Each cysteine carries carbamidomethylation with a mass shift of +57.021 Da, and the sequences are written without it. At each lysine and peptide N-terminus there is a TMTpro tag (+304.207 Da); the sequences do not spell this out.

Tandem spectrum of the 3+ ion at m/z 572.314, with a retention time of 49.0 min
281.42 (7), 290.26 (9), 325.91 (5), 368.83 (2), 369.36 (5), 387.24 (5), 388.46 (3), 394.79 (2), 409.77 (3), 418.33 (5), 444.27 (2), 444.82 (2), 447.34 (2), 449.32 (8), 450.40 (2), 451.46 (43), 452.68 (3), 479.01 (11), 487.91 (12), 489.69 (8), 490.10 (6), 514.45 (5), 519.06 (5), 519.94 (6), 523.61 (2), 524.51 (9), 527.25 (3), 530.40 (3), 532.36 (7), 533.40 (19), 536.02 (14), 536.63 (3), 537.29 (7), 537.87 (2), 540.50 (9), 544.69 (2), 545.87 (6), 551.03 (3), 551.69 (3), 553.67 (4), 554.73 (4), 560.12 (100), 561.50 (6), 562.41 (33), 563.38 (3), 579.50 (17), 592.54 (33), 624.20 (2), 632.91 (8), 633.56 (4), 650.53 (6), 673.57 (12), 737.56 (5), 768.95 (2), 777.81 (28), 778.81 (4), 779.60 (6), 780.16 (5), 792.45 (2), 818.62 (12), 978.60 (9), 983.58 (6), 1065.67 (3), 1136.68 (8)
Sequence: SSLPECSAQK, probability 0.99
Elemental formula: C60[13C]14H125N15[15N]4O24S
Cleavages seen: 6 of 9
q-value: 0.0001
Source protein: MKIAA0670 protein (Acin1, Q80TU6)
Matched peaks:
281.42 7 ?
290.26 9 y2^2+
325.91 5 y3^2+
368.83 2 ?
369.36 5 y4^2+
387.24 5 ?
388.46 3 ?
394.79 2 ?
409.77 3 ?
418.33 5 ?
444.27 2 ?
444.82 2 ?
447.34 2 ?
449.32 8 y5^2+
450.40 2 ?
451.46 43 y1
452.68 3 ?
479.01 11 ?
487.91 12 ?
489.69 8 ?
490.10 6 ?
514.45 5 ?
519.06 5 ?
519.94 6 ?
523.61 2 ?
524.51 9 b7-18^2+
527.25 3 ?
530.40 3 ?
532.36 7 ?
533.40 19 b7^2+
536.02 14 ?
536.63 3 ?
537.29 7 ?
537.87 2 ?
540.50 9 ?
544.69 2 ?
545.87 6 ?
551.03 3 ?
551.69 3 ?
553.67 4 ?
554.73 4 ?
560.12 100 b8-18^2+
561.50 6 y2-18
562.41 33 y7^2+
563.38 3 ?
579.50 17 y2
592.54 33 b3
624.20 2 ?
632.91 8 b9^2+
633.56 4 ?
650.53 6 y3
673.57 12 ?
737.56 5 y4
768.95 2 ?
777.81 28 ?
778.81 4 ?
779.60 6 ?
780.16 5 ?
792.45 2 ?
818.62 12 b5
978.60 9 b6
983.58 6 ?
1065.67 3 b7
1136.68 8 b8

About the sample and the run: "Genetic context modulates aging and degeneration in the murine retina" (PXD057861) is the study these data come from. The biological material was derived from Mus musculus. The proteins underwent trypsin digestion. How were the spectra acquired? On Orbitrap Eclipse, using CID. Fragment tolerance: 0.5 m/z.